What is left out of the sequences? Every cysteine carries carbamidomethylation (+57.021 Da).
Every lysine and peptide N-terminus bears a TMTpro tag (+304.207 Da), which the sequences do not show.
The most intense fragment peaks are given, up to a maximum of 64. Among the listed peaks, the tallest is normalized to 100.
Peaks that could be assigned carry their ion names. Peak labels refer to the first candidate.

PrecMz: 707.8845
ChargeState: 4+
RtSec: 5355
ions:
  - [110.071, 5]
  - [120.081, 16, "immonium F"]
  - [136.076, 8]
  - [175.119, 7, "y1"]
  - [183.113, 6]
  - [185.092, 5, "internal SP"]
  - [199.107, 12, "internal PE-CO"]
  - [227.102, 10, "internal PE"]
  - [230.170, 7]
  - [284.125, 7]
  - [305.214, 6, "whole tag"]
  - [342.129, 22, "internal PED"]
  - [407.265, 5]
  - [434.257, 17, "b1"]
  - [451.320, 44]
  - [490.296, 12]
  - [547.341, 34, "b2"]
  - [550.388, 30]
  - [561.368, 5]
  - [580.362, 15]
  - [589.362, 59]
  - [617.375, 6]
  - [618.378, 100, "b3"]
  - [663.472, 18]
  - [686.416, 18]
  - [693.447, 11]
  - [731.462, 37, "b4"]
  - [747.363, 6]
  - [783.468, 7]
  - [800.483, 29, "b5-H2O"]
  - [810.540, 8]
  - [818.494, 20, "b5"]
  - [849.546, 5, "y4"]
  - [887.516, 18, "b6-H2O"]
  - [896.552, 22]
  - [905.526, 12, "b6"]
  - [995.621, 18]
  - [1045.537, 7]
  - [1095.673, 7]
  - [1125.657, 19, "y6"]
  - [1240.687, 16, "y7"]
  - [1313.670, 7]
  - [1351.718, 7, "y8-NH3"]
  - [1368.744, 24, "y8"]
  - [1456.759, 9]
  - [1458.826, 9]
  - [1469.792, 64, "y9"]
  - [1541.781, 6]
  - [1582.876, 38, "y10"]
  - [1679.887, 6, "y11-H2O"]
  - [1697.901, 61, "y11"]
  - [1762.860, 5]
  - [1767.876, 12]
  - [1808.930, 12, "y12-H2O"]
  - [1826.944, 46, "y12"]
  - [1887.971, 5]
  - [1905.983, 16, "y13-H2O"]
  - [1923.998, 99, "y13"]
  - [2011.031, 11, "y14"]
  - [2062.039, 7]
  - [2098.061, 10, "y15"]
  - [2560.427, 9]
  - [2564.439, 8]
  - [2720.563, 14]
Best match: ELALSSPEDLTQDFEELKR
Estimated probability: 99%
Precursor error: -0.4 ppm; Bond coverage: 15 of 18; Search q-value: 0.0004; Measured neutral mass: 2827.509 Da

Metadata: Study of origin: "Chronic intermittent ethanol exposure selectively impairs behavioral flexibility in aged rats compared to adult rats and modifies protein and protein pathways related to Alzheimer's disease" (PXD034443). The sample analysed here came from Rattus norvegicus. Experimental condition: material: hippocampus; time: young adult (8 weeks old at start); tmt mix: ethanol gavage and water gavage rats; fraction: 20. The enzyme used for digestion was trypsin. The instrument was Q Exactive HF.